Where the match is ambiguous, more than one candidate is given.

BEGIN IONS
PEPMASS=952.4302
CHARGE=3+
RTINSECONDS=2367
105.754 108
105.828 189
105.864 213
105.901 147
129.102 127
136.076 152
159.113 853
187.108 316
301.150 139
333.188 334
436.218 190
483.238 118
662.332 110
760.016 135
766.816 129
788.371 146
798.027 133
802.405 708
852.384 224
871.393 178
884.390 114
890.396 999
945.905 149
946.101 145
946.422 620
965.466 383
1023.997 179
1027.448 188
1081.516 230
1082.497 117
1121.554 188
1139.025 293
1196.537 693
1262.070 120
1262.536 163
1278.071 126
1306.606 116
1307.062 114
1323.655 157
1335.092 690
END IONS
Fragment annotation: 333.188 (y3) | 802.405 (y7) | 965.466 (y8) | 483.238 (y8^2+) | 1121.554 (y10) | 1323.655 (y12) | 662.332 (y12^2+) | 788.371 (y14^2+) | 1023.997 (y18^2+) | 1081.516 (y19^2+) | 1139.025 (y20^2+) | 1196.537 (y21^2+) | 1278.071 (y22^2+) | 871.393 (y23^3+) | 1335.092 (y24^2+) | 890.396 (y24^3+) | 187.108 (b2) | 301.150 (b4) | 766.816 (b14^2+) | 945.905 (b18^2+) | 1027.448 (b19^2+) | 1262.536 (b12-18) | 159.113 (a2) | 946.422 (prec-18^3+) | 136.076 (immonium Y)
Proposed peptide: SVGGYN(deam)DDTNKQHDTTGVYPEKDTGR
Estimated confidence: good
Modifications: deamidation on N6; Molecular formula: C118H179N35O48; Calculated monoisotopic mass: 2854.2642 Da; Bond coverage: 13 of 25; Residues whose order the peaks leave open: S1-V2, T9-Q12, H13-D14, G17-V18, P20-D23, T24-R26

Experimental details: Sample conditions: material: tempeh; extract: SDS lysate, S-Trap tryptic peptides. The proteins were cleaved with trypsin. Spectra were recorded on Orbitrap Exploris 480 using HCD fragmentation.